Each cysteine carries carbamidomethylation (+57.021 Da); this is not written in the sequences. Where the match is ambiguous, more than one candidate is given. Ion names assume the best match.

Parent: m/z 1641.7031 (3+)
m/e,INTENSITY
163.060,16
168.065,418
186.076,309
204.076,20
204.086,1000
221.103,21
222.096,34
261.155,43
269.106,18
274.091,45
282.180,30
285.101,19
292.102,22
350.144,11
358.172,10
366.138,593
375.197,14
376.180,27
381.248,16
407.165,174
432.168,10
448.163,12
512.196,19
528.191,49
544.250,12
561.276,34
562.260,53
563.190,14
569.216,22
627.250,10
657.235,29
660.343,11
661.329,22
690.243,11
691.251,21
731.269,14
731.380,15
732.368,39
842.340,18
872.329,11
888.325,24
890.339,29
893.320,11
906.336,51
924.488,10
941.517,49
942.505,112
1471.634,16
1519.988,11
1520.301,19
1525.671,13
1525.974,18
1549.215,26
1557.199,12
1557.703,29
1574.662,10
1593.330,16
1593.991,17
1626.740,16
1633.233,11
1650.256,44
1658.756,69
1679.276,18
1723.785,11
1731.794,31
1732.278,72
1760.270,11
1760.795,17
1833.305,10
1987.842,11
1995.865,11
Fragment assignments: nothing assigned
Suggested sequence: unidentified
Neutral mass: 4922.087 Da

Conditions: Cleaved with trypsin. The spectra were recorded with HCD fragmentation.